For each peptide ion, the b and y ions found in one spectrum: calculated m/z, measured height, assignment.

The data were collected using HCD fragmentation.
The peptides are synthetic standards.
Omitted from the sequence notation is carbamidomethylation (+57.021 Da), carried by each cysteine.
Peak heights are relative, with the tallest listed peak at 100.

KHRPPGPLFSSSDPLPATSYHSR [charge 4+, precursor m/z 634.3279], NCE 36
175.119 14 y1
262.151 4 y2
325.156 3 y5^2
399.210 7 y3
422.262 6 b3
442.267 3 b8^2
459.725 18 y8^2
515.801 9 b9^2
559.317 9 b10^2
562.273 7 y4
602.833 3 b11^2
640.315 10 y18^3
646.349 8 b12^2
649.305 14 y5
703.862 64 b13^2
750.353 25 y6
752.389 8 b14^2
808.931 7 b15^2
821.390 20 y7
918.443 100 y8
1030.594 3 b9

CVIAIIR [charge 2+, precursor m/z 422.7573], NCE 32
175.119 13 y1
260.106 20 b2
288.203 5 y2
373.190 3 b3
401.287 9 y3
472.324 41 y4
585.408 100 y5
684.477 9 y6

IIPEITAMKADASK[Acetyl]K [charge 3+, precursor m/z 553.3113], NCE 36
147.113 33 y1
227.175 32 b2
317.218 39 y2
395.227 15 y7^2
404.250 28 y3
460.747 15 y8^2
475.287 50 y4
496.266 18 y9^2
546.790 55 y10^2
590.314 51 y5
603.332 66 y11^2
661.352 100 y6
667.853 44 y12^2
716.379 81 y13^2
789.446 62 y7
920.487 44 y8
991.524 47 y9
1092.572 74 y10
1205.656 27 y11
1334.698 10 y12

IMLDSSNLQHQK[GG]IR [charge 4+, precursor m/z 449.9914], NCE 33
175.119 37 y1
245.132 56 b2
288.203 25 y2
358.216 14 b3
398.233 51 y5^2
462.262 16 y6^2
473.243 15 b4
518.804 33 y7^2
530.341 53 y3
560.275 7 b5
575.826 40 y8^2
619.342 18 y9^2
658.399 98 y4
662.858 52 y10^2
720.371 69 y11^2
776.913 15 y12^2
795.458 100 y5
923.517 35 y6
1036.601 7 y7
1150.644 8 y8

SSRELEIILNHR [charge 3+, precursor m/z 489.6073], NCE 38
175.119 23 y1
213.614 1 y3^2
270.156 5 y4^2
287.153 1 b5^2
312.178 12 y2
326.698 3 y5^2
331.172 4 b3
351.674 2 b6^2
426.221 34 y3
460.215 9 b4
521.301 1 b9^2
539.305 72 y4
573.299 15 b5
652.389 34 y5
702.342 100 b6
765.473 6 y6
815.426 30 b7
928.510 6 b8

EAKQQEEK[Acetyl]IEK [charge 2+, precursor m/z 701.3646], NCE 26
147.113 64 y1
276.155 74 y2
389.239 41 y3
457.241 39 b4
559.345 15 y4
601.325 100 y9^2
636.843 61 y10^2
688.388 21 y5
817.430 40 y6
945.489 80 y7
1073.547 94 y8

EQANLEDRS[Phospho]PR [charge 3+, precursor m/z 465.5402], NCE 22
175.119 1 y1
258.108 4 b2
272.172 28 y2
298.139 2 y4^2
355.653 11 y5^2
420.174 27 y6^2
476.716 35 y7^2
533.737 50 y8^2
562.224 1 b9^2
569.256 100 y9^2
595.271 2 y4
633.285 3 y10^2

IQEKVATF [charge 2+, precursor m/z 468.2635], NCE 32
166.086 100 y1
242.150 40 b2
267.134 50 y2
371.193 13 b3
437.239 5 y4
565.334 24 y5
598.356 16 b5
669.393 12 b6
694.377 60 y6
770.441 6 b7
822.436 34 y7

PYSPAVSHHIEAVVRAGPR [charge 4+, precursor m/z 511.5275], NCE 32
175.119 12 y1
261.123 27 b2
272.172 1 y2
328.204 2 y6^2
348.155 15 b3
402.235 12 y11^3
413.256 8 y8^2
447.921 10 y12^3
476.932 10 y13^3
477.778 11 y9^2
488.735 1 b9^2
509.955 14 y14^3
516.245 2 b5
533.634 10 y15^3
534.320 34 y10^2
565.985 100 y16^3
594.996 88 y17^3
602.849 36 y11^2
649.350 12 y18^3
671.379 21 y12^2
702.346 2 b7
714.895 44 y13^2
764.429 22 y14^2
799.947 21 y15^2
839.405 1 b8
848.474 16 y16^2

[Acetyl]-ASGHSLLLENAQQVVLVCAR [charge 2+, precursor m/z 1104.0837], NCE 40
175.119 71 y1
201.087 5 b2
246.156 9 y2
258.108 6 b3
395.167 77 b4
406.187 24 y3
482.199 100 b5
505.255 14 y4
595.283 40 b6
618.339 24 y5
708.367 29 b7
717.408 16 y6
816.476 7 y7
821.452 7 b8
944.535 11 y8
1072.593 11 y9
1143.630 15 y10
1257.673 24 y11
1386.716 20 y12
1499.800 27 y13
1612.884 16 y14
1725.968 5 y15
1813.000 5 y16

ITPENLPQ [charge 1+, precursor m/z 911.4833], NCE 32
147.076 7 y1
215.139 3 b2
244.129 100 y2
357.213 12 y3
441.234 2 b4
471.256 2 y4
555.277 34 b5
668.361 28 b6
697.352 26 y6

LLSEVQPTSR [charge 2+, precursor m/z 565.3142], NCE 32
175.119 2 y1
227.175 20 b2
262.151 1 y2
314.207 4 b3
344.193 1 y6^2
363.199 1 y3
460.251 39 y4
588.310 25 y5
687.378 24 y6
816.421 13 y7
903.453 100 y8
1016.537 7 y9

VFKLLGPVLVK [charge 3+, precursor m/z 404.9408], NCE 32
147.113 64 y1
246.181 56 y2
247.144 12 b2
278.197 35 y5^2
306.708 4 y6^2
359.265 52 y3
375.239 4 b3
458.334 32 y4
483.839 22 y9^2
488.323 23 b4
555.386 38 y5
557.373 5 y10^2
601.407 3 b5
612.408 84 y6
658.429 18 b6
725.492 77 y7
755.481 10 b7
838.576 100 y8
854.550 5 b8